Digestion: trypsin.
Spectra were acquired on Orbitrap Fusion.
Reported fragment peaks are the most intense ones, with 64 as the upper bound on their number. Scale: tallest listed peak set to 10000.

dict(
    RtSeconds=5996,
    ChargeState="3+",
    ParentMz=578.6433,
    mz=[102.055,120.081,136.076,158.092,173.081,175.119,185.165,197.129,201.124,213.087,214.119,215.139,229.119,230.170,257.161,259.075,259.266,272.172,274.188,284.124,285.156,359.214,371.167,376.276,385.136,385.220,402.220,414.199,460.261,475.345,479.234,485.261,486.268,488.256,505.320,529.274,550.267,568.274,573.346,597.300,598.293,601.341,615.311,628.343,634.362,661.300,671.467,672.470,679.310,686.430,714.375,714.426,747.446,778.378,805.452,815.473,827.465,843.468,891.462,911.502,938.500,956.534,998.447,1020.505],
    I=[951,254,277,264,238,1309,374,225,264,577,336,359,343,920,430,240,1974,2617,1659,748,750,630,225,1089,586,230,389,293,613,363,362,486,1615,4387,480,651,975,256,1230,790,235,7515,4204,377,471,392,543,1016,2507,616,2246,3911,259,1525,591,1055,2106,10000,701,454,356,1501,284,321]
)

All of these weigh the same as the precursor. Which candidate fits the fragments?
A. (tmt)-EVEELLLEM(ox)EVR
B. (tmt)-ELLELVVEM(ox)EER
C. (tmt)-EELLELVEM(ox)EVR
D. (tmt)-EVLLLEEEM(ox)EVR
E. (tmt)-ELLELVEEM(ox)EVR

C
Count the b and y ions that match: 5 for A, 4 for B, 12 for C, 5 for D and 7 for E.

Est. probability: 99%
Ion assignments: y1 +R = 175.119 | y2 +V = 274.188 | y4 +M(ox)E = 550.267 | y5 +E = 679.310 | y6 +V = 778.378 | y7 +L = 891.462 | y8 +E = 1020.505 | b1 +(tmt)-E = 359.214 | b2 +E = 488.256 | b3 +L = 601.341 | b4 +L = 714.426 | b5 +E = 843.468 | y1-NH3 = 158.092 | y2-NH3 = 257.161 | y3-H2O = 385.220 | y4-CH4SO = 486.268 | y5-CH4SO = 615.311 | y5-H2O = 661.300 | y6-CH4SO = 714.375 | y7-CH4SO = 827.465 | a2 = 460.261 | a3 = 573.346 | a4 = 686.430 | a5 = 815.473 | int VE-CO = 201.124 | int VE = 229.119 | int ELLE = 485.261 | imm E = 102.055 | cleaved tag = 230.170